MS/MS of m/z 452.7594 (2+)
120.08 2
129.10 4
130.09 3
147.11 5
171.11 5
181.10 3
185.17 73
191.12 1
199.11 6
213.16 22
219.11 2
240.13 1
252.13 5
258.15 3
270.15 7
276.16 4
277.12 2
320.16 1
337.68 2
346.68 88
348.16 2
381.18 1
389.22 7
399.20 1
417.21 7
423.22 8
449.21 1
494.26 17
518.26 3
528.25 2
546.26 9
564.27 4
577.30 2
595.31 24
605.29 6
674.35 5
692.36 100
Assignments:
- y1, 147.11
- y2, 276.16
- y3, 423.22
- y4, 494.26
- y5, 595.31
- y6, 692.36
- y6++, 346.68
- b2, 213.16
- y1-H2O, 129.10
- y1-NH3, 130.09
- y2-H2O, 258.15
- y5-H2O, 577.30
- y6-H2O, 674.35
- y6-H2O++, 337.68
- a2, 185.17
- int PT-CO, 171.11
- int PT-H2O, 181.10
- int AF-CO, 191.12
- int PT, 199.11
- int AF, 219.11
- int PTA-H2O, 252.13
- int PTA, 270.15
- int FE, 277.12
- int TAF, 320.16
- int AFE, 348.16
- int PTAF, 417.21
- int TAFE, 449.21
- int PTAFE, 546.26
- imm F, 120.08
Ranking:
1. LVPTAFEK | 99%
Modified residues: none
Formula: C43H69N9O12
Mass error: -2.6 ppm
Intensity explained: 94%
Observed mass: 903.504 Da

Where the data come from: The sample comes from Homo sapiens. Proteins were proteolysed with trypsin. Fragment ions were generated by HCD.